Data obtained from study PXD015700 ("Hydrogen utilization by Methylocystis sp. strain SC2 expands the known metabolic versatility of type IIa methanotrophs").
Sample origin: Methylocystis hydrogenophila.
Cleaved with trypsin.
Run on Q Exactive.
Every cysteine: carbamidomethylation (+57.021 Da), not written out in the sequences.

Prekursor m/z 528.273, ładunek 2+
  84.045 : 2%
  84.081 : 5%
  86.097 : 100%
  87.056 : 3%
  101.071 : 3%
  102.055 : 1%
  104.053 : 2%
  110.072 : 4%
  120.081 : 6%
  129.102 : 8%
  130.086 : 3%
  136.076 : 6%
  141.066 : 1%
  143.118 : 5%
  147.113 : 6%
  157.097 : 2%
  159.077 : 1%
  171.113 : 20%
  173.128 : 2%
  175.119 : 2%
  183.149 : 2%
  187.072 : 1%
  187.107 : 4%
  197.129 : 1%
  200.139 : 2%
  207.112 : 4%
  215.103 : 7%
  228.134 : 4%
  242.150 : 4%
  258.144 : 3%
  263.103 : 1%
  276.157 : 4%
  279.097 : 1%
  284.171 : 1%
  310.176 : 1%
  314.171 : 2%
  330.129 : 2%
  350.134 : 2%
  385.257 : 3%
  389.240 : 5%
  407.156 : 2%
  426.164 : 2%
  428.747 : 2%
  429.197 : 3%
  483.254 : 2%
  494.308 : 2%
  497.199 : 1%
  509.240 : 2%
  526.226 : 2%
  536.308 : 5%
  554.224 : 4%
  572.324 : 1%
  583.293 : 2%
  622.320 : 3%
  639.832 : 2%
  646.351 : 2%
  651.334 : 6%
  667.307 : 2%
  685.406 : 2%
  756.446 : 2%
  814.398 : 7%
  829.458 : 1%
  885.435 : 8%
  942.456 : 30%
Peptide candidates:
- IGAYDFIEK - 0.99
Share of listed intensity explained: 74%
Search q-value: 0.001
Neutral mass: 1054.531 Da
Order taken from the database: none
Peaks accounted for:
* 147.11 = y1 +K
* 276.16 = y2 +E
* 389.24 = y3 +I
* 536.31 = y4 +F
* 651.33 = y5 +D
* 814.40 = y6 +Y
* 885.44 = y7 +A
* 942.46 = y8 +G
* 171.11 = b2 +IG
* 242.15 = b3 +A
* 667.31 = b6 +YDF
* 129.10 = y1-H2O
* 130.09 = y1-NH3
* 258.14 = y2-H2O
* 143.12 = a2
* 263.10 = internal-DF
* 279.10 = internal-YD
* 350.13 = internal-AYD
* 407.16 = internal-GAYD
* 426.16 = internal-YDF
* 497.20 = internal-AYDF
* 84.05 = imm E-H2O
* 84.08 = imm K-NH3
* 86.10 = imm L/I
* 102.06 = imm E
* 120.08 = imm F
* 136.08 = imm Y